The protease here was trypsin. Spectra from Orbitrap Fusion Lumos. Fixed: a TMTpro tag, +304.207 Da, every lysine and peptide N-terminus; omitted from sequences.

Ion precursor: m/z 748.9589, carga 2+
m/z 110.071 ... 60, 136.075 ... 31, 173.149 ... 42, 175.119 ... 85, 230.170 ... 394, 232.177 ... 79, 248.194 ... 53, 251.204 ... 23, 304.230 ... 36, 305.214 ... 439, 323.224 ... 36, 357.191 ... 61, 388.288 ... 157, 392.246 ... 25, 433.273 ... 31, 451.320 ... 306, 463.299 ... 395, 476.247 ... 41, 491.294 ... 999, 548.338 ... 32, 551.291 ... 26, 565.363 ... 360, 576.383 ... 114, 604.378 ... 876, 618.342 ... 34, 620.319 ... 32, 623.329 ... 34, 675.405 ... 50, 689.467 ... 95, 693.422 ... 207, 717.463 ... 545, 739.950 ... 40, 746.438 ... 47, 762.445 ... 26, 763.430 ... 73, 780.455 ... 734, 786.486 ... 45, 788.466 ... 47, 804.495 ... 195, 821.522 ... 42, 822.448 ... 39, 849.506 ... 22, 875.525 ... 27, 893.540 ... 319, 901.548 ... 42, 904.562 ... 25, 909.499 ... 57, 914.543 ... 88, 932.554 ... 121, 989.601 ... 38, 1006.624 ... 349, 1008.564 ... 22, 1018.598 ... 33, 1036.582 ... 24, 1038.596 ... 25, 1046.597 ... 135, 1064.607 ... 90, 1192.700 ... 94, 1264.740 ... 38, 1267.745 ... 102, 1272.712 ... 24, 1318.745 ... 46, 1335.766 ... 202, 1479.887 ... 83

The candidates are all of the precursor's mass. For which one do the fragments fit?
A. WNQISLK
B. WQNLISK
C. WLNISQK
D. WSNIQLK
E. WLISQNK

E. Matching the b and y ions to the spectrum gives 4 for A, 4 for B, 6 for C, 4 for D and 12 for E.

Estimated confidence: secure
Peaks accounted for:
* 305.214 = whole tag
* 451.320 = y1
* 463.299 = a1
* 491.294 = b1
* 548.338 = y2-NH3
* 565.363 = y2
* 576.383 = a2
* 604.378 = b2
* 689.467 = a3
* 693.422 = y3
* 717.463 = b3
* 739.950 = prec-H2O^2+
* 762.445 = y4-H2O
* 763.430 = y4-NH3
* 780.455 = y4
* 786.486 = b4-H2O
* 804.495 = b4
* 875.525 = y5-H2O
* 893.540 = y5
* 904.562 = a5
* 914.543 = b5-H2O
* 932.554 = b5
* 989.601 = y6-NH3
* 1006.624 = y6
* 1018.598 = a6
* 1046.597 = b6